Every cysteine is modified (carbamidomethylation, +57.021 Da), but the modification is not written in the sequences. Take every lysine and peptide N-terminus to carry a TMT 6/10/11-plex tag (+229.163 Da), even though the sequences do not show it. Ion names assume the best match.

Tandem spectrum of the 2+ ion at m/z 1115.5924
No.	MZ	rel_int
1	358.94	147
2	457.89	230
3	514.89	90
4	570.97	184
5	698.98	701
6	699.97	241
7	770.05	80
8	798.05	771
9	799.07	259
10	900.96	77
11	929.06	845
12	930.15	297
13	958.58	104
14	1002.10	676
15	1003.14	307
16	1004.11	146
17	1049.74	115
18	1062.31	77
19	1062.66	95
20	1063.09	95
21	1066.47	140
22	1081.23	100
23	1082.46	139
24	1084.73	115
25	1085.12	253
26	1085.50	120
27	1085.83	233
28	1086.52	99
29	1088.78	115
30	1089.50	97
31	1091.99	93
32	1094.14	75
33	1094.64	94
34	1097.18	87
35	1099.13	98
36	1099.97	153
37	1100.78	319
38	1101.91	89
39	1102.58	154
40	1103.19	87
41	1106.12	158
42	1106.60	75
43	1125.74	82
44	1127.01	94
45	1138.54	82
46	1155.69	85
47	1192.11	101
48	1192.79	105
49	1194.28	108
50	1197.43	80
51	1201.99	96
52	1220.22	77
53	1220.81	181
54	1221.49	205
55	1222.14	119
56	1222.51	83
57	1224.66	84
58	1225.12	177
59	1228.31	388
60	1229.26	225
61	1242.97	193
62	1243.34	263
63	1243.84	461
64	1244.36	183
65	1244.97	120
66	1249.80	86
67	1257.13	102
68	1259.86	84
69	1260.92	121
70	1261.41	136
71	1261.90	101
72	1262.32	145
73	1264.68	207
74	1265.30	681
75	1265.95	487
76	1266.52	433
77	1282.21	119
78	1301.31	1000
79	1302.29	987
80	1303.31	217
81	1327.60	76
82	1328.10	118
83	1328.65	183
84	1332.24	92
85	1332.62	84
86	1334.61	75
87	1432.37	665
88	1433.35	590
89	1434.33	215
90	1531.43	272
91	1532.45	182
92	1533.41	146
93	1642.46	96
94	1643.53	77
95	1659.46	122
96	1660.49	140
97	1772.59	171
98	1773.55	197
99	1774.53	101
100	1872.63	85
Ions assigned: y8 (1002.10), y11 +PSD (1301.31), y12 +M (1432.37), y13 +V (1531.43), y14 +Q (1659.46), y15 +L (1772.59), b1 +E (358.94), b2 +V (457.89), b3 +L (570.97), b4 +Q (698.98), b5 +V (798.05), b6 +M (929.06), b9 +PSD (1228.31), y14-NH3 (1642.46), a5 (770.05), precursor-H2O 2+ (1106.12), b4 iso1 (699.97), b5 iso1 (799.07), b6 iso1 (930.15), y8 iso1 (1003.14), b9 iso1 (1229.26), y11 iso1 (1302.29), y12 iso1 (1433.35), y13 iso1 (1532.45), y14-NH3 iso1 (1643.53), y14 iso1 (1660.49), y15 iso1 (1773.55)
Rank 1: EVLQVMPSDSFFFSIVR, probable, 90%
Molecular formula: C101[13C]4H161N22[15N]O28S | Intensity explained: 49% | Bond coverage: 7 of 16 | From protein: Galactose-3-O-sulfotransferase 4 (GAL3ST4, Q96RP7) | Neutral mass: 2229.170 Da

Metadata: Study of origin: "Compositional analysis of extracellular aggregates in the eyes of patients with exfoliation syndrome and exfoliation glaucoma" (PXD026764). The biological source of the sample is Homo sapiens. Recorded for this sample: material: lens capsule; fraction: 35% acetonitrile elution step. The digest was prepared with trypsin. Instrument: Orbitrap Fusion (fragmentation by CID). Fragment tolerance: 0.5 m/z.